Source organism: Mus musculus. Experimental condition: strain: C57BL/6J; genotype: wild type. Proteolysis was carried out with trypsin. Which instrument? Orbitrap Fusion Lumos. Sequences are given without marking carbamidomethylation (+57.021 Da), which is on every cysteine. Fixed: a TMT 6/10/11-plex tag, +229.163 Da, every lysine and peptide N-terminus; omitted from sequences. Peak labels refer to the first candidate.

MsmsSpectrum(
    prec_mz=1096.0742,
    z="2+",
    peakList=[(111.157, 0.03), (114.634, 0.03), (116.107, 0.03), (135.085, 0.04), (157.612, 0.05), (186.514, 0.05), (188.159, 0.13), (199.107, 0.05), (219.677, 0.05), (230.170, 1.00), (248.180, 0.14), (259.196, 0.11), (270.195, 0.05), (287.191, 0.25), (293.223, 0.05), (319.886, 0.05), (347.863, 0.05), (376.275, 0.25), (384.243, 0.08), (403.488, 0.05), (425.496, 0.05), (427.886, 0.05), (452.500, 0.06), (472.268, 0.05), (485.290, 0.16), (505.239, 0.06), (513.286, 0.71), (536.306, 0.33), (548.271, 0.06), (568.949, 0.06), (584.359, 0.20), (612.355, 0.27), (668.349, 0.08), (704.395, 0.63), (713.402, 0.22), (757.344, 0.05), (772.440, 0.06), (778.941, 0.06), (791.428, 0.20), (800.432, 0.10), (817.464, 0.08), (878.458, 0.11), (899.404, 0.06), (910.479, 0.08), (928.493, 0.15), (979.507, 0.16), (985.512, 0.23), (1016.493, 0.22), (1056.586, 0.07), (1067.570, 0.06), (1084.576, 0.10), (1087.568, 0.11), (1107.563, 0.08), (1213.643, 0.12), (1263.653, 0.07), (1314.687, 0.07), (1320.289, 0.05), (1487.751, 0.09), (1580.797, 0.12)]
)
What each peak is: y1 +K (376.275); y2 +C (536.306); y4 +PA (704.395); y5 +S (791.428); y6 +S (878.458); y7 +T (979.507); y8 +Q (1107.563); y10 +GV (1263.653); b1 +G (287.191); b2 +P (384.243); b3 +E (513.286); b4 +V (612.355); b5 +T (713.402); b6 +S (800.432); b7 +Q (928.493); b8 +G (985.512); b9 +V (1084.576); b13 (1487.751); b7-H2O (910.479); a1 (259.196); a3 (485.290); a4 (584.359); a6 (772.440); a9 (1056.586); parent-NH3++ (1087.568); cleaved tag (230.170)
Rank 1: GPEVTSQGVQTSSPACK
Confidence in the match: 99%
Mods: only the fixed ones | Molecular formula: C86[13C]8H157N23[15N]2O32S | Share of listed intensity explained: 72% | Cleavages seen: 15 of 16 | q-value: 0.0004 | Protein match: Ataxin-2 (Atxn2, O70305) | Organism: Mus musculus | Neutral mass: 2190.134 Da | Residues the ladder does not order: P14-A15